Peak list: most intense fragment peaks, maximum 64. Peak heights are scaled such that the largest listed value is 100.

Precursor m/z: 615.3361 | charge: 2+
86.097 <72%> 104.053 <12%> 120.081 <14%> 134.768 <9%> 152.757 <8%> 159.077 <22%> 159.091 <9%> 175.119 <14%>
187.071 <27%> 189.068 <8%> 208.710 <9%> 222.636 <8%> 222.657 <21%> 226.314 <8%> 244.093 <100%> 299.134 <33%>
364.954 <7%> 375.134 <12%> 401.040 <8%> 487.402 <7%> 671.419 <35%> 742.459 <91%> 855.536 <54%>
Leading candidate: DAGMIAGLNVLR
Assignment confidence: very high, 99%
Other possibilities: nothing close
PTMs: none
Theoretical neutral mass: 1228.6598 Da
Intensity explained: 76%
Bonds covered: 6 of 11
Taxon: Sordaria macrospora
Order not shown by the fragments: D1-A2, G7-L11
Peaks accounted for:
y(1): 175.12
y(6): 671.42
y(7): 742.46
y(8): 855.54
b(2): 187.07
b(3): 244.09
b(4): 375.13
a(2): 159.08
int GM: 189.07
imm L/I: 86.10
imm M: 104.05

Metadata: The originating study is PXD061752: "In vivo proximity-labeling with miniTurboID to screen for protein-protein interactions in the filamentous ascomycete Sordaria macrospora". Organism: Sordaria macrospora. The enzyme used for digestion was trypsin. MS used: Q Exactive HF. Note that fragments of known charge are reported as if singly charged.